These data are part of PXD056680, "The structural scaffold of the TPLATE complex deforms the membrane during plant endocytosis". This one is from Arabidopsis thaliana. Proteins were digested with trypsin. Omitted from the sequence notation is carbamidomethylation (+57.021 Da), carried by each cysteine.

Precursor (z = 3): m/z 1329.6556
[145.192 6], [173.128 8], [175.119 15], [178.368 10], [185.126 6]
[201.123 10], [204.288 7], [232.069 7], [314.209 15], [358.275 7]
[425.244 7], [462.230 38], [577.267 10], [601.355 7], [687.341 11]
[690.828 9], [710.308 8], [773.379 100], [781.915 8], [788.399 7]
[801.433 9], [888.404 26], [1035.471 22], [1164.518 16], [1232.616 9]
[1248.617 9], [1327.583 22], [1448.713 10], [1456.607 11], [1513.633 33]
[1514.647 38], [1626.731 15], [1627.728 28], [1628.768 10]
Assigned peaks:
773.38: y7
1514.65: y13 isotope
462.23: y4
1513.63: y13
1627.73: y14 isotope
888.40: y8
1035.47: y9
1327.58: y11
1164.52: y10
1626.73: y14
175.12: y1
314.21: b3
1456.61: y12
1448.71: b14
201.12: b2
801.43: b8
173.13: a2
601.36: b6
185.13: internal AL
Candidates, best first:
#1 SLLSSIEAGNYLEALASEATNLILGEYEFDPVDSAER | very likely
Formula: C175H272N42O64
Precursor error: +3.2 ppm
Matched intensity: 77%
Bonds covered: 15 of 36
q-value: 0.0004
Measured neutral mass: 3985.945 Da